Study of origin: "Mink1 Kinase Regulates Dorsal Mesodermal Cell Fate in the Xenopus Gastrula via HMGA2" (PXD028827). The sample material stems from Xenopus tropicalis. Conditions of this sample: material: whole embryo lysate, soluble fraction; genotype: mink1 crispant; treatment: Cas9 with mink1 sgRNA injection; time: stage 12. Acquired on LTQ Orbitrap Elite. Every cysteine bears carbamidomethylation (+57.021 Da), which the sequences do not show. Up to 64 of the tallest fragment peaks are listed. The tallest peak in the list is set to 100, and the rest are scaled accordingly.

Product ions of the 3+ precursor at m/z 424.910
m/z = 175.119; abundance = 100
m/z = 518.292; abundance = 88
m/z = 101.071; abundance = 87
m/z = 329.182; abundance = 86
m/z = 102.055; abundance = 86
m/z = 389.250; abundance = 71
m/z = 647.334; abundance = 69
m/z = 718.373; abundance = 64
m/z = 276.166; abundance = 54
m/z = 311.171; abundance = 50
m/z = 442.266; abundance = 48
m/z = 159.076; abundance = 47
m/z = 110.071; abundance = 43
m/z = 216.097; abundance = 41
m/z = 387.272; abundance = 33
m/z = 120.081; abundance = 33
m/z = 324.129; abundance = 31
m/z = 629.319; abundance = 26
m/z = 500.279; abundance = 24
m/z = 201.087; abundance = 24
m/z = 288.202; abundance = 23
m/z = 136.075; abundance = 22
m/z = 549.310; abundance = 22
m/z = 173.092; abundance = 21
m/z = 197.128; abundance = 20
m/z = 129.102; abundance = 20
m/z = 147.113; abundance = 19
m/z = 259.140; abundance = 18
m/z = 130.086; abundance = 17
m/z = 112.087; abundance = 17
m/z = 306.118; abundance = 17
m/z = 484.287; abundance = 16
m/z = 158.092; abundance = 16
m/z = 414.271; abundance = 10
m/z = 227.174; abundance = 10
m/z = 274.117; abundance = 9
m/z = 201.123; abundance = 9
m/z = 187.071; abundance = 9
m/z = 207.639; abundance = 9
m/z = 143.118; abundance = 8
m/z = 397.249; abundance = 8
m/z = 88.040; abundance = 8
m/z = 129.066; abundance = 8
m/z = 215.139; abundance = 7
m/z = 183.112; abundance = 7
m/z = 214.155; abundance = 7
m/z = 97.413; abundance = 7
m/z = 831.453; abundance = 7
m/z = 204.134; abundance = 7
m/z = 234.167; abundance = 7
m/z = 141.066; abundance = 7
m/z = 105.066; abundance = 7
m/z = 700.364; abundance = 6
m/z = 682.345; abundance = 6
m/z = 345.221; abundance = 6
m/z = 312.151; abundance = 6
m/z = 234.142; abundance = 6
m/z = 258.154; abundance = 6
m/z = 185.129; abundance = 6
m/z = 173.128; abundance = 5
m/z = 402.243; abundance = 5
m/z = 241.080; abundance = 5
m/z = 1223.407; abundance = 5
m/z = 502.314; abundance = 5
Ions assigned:
- y_1 +R, 175.119
- y_2 +T, 276.166
- y_3 +L, 389.250
- y_4 +Q(deam), 518.292
- y_5 +E, 647.334
- y_6 +A, 718.373
- y_7 +L, 831.453
- b_2 +LS, 201.123
- b_3 +Q, 329.182
- b_4 +I, 442.266
- y_1-17, 158.092
- y_2-18, 258.154
- y_2-17, 259.140
- y_4-18, 500.279
- y_5-18, 629.319
- y_6-18, 700.364
- b_2-18, 183.112
- b_3-18, 311.171
- b_3-17, 312.151
- a_2, 173.128
- a_4, 414.271
- int AE-28, 173.092
- int LA, 185.129
- int LT-18, 197.128
- int AE, 201.087
- int LT, 215.139
- int SQ, 216.097
- int IL, 227.174
- Q immonium, 101.071
- E immonium, 102.055
- R-17 immonium, 112.087
Plausible peptides:
1. LSQILAEQ(deam)LTR (0.99)
Formula: C55H97N15O19 | Calculated monoisotopic mass: 1271.7085 Da | Share of listed intensity explained: 69% | Bond coverage: 9 of 10 | Precursor neutral mass: 1271.708 Da | Residues the ladder does not order: L1-S2